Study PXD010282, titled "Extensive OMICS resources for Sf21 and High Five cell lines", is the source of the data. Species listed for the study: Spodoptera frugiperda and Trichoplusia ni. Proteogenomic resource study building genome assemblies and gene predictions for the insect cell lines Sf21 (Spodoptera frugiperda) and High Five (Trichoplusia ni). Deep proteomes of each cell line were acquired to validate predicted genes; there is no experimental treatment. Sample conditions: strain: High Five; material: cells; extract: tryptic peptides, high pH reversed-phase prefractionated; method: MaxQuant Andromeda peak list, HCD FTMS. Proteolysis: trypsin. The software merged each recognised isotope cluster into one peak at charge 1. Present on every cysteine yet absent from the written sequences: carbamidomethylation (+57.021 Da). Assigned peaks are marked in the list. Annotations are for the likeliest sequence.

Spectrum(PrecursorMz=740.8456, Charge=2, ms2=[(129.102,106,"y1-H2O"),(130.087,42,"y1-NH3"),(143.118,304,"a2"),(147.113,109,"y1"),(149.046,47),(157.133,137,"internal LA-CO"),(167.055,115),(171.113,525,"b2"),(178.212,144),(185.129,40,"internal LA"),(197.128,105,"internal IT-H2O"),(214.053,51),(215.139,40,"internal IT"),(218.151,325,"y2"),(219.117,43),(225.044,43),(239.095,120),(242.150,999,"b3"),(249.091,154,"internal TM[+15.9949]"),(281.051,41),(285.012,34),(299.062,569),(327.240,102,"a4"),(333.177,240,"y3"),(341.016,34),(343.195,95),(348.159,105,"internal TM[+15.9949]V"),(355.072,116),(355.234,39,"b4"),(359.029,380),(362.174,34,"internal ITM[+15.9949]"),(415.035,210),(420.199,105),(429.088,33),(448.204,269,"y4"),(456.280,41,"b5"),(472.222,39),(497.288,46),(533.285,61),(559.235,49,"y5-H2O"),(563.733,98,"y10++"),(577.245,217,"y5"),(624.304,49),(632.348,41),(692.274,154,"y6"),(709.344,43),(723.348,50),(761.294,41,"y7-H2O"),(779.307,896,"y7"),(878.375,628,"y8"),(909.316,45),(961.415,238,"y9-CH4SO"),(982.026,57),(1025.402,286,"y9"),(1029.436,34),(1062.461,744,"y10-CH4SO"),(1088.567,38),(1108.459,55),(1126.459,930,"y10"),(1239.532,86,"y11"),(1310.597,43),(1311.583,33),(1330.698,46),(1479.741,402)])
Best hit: GLAITM[+15.9949]VSDEN[+0.9840]DAK
Assignment confidence: confident, 99%
Chemical formula: C60H101N15O26S | Monoisotopic mass: 1479.6763 Da | Bonds covered: 12 of 13 | Source protein: RNA helicase (LOC118274820, A0A2H1VKS8) | Protein positions: 383-396 | Protein's organism: Spodoptera frugiperda | Order not fixed by the main ion series: G1-L2